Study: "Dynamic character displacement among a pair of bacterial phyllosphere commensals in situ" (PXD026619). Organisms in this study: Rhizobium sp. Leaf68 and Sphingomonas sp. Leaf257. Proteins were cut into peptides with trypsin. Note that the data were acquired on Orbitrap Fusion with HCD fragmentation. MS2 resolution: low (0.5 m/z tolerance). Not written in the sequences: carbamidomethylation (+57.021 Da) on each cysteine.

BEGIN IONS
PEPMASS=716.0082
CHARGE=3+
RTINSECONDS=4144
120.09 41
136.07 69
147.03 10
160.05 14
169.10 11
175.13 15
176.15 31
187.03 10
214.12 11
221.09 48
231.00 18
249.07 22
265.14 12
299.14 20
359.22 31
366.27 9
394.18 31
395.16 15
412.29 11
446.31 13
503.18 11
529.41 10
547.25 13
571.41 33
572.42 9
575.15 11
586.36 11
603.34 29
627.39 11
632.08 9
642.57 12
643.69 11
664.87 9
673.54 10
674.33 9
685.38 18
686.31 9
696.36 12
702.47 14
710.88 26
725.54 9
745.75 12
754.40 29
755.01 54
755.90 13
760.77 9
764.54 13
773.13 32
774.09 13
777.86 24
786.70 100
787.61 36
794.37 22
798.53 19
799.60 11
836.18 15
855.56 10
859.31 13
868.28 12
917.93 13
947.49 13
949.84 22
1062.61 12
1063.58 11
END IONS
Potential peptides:
1. FTYYPAGHM(ox)TYLNPDALR [0.99]
Chemical formula: C99H140N24O28S | Explained intensity: 41% | Cleavages seen: 10 of 17 | Order not fixed by the main ion series: F1-T2, P5-A6, G7-M9, T10-Y11, P14-D15, A16-L17
Assigned peaks: 175.13 = y1, 359.22 = y3, 571.41 = y5, 685.38 = y6, 798.53 = y7, 1062.61 = y9, 702.47 = y12++, 786.70 = y14++, 249.07 = b2, 412.29 = b3, 394.18 = b3-H2O, 221.09 = a2, 547.25 = a4, 120.09 = immonium F, 136.07 = immonium Y, 572.42 = y5 iso1, 686.31 = y6 iso1, 799.60 = y7 iso1